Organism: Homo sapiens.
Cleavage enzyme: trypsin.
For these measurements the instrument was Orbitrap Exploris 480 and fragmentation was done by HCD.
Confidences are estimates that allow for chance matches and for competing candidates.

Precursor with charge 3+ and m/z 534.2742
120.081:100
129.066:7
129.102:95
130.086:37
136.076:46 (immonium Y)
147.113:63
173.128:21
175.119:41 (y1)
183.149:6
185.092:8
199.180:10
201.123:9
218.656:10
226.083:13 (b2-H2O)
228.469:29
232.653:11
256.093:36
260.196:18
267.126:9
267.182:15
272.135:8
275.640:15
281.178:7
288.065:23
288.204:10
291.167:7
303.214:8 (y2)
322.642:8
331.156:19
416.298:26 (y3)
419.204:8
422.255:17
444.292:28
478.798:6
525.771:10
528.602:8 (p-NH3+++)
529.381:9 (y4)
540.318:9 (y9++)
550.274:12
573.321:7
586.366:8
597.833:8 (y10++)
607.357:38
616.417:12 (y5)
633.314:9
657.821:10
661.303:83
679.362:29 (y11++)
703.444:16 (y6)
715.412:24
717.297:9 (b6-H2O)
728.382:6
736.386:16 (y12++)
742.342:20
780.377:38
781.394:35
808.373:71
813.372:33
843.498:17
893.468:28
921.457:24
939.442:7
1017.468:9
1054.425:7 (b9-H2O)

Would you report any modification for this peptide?
The answer is no.

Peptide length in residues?
Length: 13 residues.

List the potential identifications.
ENYDRGYSSLLKR (confident)

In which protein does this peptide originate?
Probable ATP-dependent RNA helicase DDX5 (DDX5, P17844), residues 512 to 524.